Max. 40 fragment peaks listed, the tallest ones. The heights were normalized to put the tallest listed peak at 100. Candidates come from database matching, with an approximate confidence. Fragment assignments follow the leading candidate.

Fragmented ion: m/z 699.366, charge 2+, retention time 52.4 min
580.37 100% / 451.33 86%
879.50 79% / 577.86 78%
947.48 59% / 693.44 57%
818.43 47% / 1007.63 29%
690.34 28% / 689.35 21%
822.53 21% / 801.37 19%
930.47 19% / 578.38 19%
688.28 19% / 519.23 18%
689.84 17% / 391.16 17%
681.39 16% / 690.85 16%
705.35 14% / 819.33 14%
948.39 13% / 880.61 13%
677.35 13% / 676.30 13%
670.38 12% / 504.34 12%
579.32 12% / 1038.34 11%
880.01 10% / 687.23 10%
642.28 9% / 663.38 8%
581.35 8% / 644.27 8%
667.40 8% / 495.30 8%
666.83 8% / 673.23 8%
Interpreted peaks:
m/z 451.33: y3 +EM(ox)R
m/z 580.37: y4 +E
m/z 693.44: y5 +L
m/z 822.53: y6 +E
m/z 879.50: y7 +G
m/z 519.23: b2 +(tmtpro)-IT
m/z 705.35: b4 +GE
m/z 818.43: b5 +L
m/z 947.48: b6 +E
m/z 690.34: precursor-H2O++
m/z 581.35: y4 M+1
m/z 819.33: b5 M+1
m/z 948.39: b6 M+1
Putative peptide: (tmtpro)-ITGELEEM(ox)R (very high, 98%)
Formula: C52[13C]7H101N13[15N]2O21S
Monoisotopic mass: 1396.7193 Da
Intensity explained: 56%
Cleavages seen: 5 of 8
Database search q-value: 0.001
Measured neutral mass: 1396.717 Da

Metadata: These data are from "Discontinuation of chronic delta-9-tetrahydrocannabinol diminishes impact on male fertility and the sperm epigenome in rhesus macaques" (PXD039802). Biological source: Macaca mulatta. Conditions of this sample: run type: fraction series; material: seminal fluid; mixed conditions: pre-THC, moderate THC, heavy THC and post-discontinuation samples plus pooled reference. The enzyme used for digestion was trypsin. Source instrument: Orbitrap Fusion. Fragment m/z values are accurate only to about 0.5.